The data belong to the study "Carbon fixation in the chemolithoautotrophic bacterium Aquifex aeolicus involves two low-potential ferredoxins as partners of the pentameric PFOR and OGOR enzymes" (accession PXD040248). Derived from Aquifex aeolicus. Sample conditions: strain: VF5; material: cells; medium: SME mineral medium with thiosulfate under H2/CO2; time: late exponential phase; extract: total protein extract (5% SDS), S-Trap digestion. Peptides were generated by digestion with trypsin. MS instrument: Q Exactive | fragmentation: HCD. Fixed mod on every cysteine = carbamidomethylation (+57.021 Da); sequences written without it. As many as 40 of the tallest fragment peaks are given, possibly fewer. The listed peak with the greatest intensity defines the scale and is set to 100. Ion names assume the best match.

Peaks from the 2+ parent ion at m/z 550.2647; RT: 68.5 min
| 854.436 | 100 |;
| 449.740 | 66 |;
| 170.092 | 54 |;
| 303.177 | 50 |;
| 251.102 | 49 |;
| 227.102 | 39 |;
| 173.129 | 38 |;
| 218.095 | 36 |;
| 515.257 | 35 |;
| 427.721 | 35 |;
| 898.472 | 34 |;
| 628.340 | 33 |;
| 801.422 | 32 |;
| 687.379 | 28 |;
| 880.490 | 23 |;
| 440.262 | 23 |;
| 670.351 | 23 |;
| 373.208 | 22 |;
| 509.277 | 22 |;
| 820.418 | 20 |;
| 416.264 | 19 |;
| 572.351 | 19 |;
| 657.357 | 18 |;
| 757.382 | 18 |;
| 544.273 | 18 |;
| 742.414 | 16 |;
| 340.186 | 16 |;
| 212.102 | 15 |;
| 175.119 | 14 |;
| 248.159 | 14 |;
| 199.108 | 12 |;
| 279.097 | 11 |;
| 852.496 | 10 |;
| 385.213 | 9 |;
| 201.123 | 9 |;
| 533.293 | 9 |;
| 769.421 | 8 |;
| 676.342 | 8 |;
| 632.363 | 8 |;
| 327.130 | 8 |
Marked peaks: 175.119 (y1 +R), 303.177 (y2 +Q), 515.257 (y4 +PD), 628.340 (y5 +L), 757.382 (y6 +E), 854.436 (y7 +P), 427.721 (y7^2+), 218.095 (a2), 340.186 (internal-PEL)
Matches:
* NMPELPDQR (0.99)
PTMs: none
Elemental formula: C45H74N14O16S
Precursor mass error: +1.9 ppm
Matched intensity: 33%
Bonds covered: 6 of 8
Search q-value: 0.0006
Protein: Aspartyl/glutamyl-tRNA(Asn/Gln) amidotransferase subunit B (gatB, O66766)
Residues: 294-302
Organism: Aquifex aeolicus
Order not shown by the fragments: N1-M2, P6-D7